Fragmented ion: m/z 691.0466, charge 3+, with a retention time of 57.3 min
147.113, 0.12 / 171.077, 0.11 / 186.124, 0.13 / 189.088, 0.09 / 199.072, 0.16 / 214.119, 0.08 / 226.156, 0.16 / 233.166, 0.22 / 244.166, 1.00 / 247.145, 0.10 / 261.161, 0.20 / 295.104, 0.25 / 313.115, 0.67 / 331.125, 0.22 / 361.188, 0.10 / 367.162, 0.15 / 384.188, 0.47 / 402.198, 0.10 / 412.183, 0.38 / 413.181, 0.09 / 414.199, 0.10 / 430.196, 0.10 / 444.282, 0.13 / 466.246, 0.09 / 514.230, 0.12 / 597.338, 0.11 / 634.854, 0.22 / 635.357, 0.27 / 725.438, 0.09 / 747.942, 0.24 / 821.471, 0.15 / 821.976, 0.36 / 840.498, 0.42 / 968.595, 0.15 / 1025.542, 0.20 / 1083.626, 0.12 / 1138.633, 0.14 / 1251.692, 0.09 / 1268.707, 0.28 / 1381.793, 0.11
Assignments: y1+ = 147.113, y2+ = 244.166, y4+ = 444.282, y7+ = 840.498, y8+ = 968.595, y9+ = 1083.626, y11+ = 1268.707, y11++ = 634.854, y12+ = 1381.793, y13++ = 747.942, y14++ = 821.471, b3+ = 331.125, b4+ = 430.196, y2-H2O+ = 226.156, y6-H2O+ = 725.438, y10-H2O++ = 597.338, y11-NH3+ = 1251.692, b2-H2O+ = 199.072, b3-H2O+ = 313.115, b4-H2O+ = 412.183, a2+ = 189.088, a4+ = 402.198, internal NV-CO = 186.124, internal NV = 214.119, internal FI-CO = 233.166, internal VF = 247.145, internal FI = 261.161, internal NVF = 361.188, internal IGQD = 414.199, y11++ iso1 = 635.357
Peptide: ESNVFIIGQDKPWISLPK
Estimated probability: 99%
Modified residues: none; Calculated mass: 2070.1150 Da; Precursor mass error: +1.4 ppm; Intensity explained: 76%; Backbone bonds with an ion: 11 of 17; Taxon: Gibberella zeae; Measured neutral mass: 2070.118 Da

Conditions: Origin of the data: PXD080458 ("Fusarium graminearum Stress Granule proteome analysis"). The sample originates from Fusarium graminearum. Digestion was done with trypsin. Instrument = Q Exactive.